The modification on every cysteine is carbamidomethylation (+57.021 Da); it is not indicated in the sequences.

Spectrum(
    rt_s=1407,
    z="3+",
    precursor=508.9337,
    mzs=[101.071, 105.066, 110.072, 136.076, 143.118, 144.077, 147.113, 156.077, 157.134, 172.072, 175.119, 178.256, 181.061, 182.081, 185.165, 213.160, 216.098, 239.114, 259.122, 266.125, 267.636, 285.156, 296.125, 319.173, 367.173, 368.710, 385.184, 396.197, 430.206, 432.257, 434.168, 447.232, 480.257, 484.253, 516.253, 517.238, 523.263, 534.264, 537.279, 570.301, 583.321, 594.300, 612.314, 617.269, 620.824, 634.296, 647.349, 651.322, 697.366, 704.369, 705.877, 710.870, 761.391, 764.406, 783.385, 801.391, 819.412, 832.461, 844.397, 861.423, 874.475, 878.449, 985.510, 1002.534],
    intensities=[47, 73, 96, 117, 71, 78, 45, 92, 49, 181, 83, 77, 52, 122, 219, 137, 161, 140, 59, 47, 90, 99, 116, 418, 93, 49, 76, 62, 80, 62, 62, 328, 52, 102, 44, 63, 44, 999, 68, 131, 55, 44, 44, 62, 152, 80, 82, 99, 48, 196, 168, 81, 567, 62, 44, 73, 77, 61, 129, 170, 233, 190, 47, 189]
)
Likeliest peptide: NGLTHQLGGLSQGSR
How sure: 0.99
Runners-up: none found
Molecular formula: C62H105N23O22
Error: -0.8 ppm
Intensity explained: 71%
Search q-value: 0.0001
Measured neutral mass: 1523.779 Da
Stretches of unproven order: G13-S14
Peak annotations: 101.071 (Imm-Q), 110.072 (Imm-H), 144.077 (a(2)), 172.072 (b(2)), 175.119 (y(1)), 216.098 (int. SQ), 239.114 (int. TH), 259.122 (y(5)-NH3++), 266.125 (int. HQ), 267.636 (y(5)++), 285.156 (b(3)), 319.173 (y(3)), 367.173 (int. THQ), 430.206 (y(4)-NH3), 447.232 (y(4)), 480.257 (int. LTHQ), 516.253 (y(5)-H2O), 517.238 (y(5)-NH3), 523.263 (b(5)), 534.264 (y(5)), 570.301 (y(11)++), 612.314 (y(12)-NH3++), 620.824 (y(12)++), 634.296 (b(6)-NH3), 647.349 (y(6)), 651.322 (b(6)), 697.366 (y(14)-NH3++), 704.369 (y(7)), 705.877 (y(14)++), 761.391 (y(8)), 764.406 (b(7)), 861.423 (b(9)-NH3), 874.475 (y(9)), 878.449 (b(9)), 985.510 (y(10)-NH3), 1002.534 (y(10))

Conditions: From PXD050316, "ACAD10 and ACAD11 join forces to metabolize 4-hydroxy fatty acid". Organism of origin: Homo sapiens. Sample details: material: cell lysate affinity pull-down; extract: anti-HA pull-down. Protease for the digest: trypsin. The instrument in this experiment was Orbitrap Fusion Lumos; ions were fragmented by HCD.